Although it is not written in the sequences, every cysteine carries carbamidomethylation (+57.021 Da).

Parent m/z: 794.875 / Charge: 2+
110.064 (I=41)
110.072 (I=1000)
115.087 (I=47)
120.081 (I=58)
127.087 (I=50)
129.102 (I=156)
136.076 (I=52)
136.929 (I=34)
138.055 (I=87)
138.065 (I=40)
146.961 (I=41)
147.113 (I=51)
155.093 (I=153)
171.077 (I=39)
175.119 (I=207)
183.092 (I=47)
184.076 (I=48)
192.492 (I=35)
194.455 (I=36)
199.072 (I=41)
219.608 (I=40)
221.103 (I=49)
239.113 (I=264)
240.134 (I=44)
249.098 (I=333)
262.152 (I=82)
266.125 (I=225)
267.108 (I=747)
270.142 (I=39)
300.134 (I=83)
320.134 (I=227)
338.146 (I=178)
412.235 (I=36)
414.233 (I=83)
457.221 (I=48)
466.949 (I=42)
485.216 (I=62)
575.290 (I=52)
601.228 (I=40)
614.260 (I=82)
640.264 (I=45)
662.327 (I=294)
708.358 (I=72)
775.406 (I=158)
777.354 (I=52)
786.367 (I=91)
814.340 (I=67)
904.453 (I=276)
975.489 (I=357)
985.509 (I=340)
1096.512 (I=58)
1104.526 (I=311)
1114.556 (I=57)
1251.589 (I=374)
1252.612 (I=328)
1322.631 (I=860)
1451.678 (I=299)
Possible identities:
- HQ(deam)AFEAELSANQSR, probability 99%
PTMs: deamidation on Q2 | Formula: C66H101N21O25 | Monoisotopic mass: 1587.7277 Da | Explained intensity: 71% | Bonds covered: 11 of 13 | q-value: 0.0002 | Source protein: Spectrin alpha chain, non-erythrocytic 1 (Sptan1, P16546) | Protein positions: 614-627 | Protein's organism: Mus musculus | Observed mass: 1587.735 Da
What each peak is:
ion	m/z
imm(H)	110.072
y_12	1322.631
b_2	267.108
y_11	1251.589
y_9	975.489
b_2-H2O	249.098
y_10	1104.526
y_13	1451.678
y_6	662.327
y_8	904.453
a_2	239.113
b_3-H2O	320.134
y_1	175.119
b_3	338.146
y_7	775.406
precursor-NH3(2+)	786.367
y_2	262.152
b_5	614.260
b_7	814.340
b_4	485.216
imm(F)	120.081
y_5	575.290
a_4	457.221

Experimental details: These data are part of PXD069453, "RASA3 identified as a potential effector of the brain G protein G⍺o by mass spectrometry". Species sampled: Mus musculus. Conditions of this sample: material: whole brain lysate immunoprecipitate; treatment: anti-Gαo IP, GDP; dose: 100 µM nucleotide; extract: gel plug in-gel tryptic digest. Proteins were proteolysed with trypsin. Acquisition details: instrument Q Exactive Plus, fragmentation HCD.